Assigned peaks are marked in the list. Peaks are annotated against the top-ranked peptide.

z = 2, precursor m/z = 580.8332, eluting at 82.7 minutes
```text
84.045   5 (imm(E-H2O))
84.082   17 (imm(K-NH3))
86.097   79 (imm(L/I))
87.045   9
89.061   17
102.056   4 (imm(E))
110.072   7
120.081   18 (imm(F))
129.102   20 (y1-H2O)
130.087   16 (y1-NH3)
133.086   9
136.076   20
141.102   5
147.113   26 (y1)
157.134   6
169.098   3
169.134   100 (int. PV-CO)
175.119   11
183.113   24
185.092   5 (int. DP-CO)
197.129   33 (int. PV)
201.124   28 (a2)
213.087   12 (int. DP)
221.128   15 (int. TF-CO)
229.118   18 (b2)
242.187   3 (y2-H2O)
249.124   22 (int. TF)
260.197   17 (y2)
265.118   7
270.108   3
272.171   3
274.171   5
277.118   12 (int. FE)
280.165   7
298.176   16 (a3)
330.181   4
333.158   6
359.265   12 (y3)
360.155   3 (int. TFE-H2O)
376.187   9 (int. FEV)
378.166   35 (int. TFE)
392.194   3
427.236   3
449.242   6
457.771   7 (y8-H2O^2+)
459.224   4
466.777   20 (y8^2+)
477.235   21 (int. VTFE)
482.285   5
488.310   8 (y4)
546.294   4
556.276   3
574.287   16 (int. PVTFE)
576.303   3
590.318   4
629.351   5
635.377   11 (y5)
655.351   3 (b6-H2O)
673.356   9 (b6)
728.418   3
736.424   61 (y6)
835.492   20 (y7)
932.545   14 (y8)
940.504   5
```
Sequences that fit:
  LDPVTFEVLK 99%
Formula: C55H89N11O16
Calculated monoisotopic mass: 1159.6489 Da
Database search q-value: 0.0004
From protein: N-methylhydantoinase (MSMEI_3878, I7GB01)
Location: 11-20
Organism: Mycolicibacterium smegmatis
Neutral mass: 1159.652 Da
Residues whose order the peaks leave open: L1-D2

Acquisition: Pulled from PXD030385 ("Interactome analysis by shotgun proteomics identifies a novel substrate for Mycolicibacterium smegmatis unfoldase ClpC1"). Taxonomy: Mycolicibacterium smegmatis MC2 155. Sample details: strain: MC2155; treatment: anti-FLAG co-immunoprecipitation. Proteolysis was carried out with trypsin. Mass spectrometer used: Q Exactive.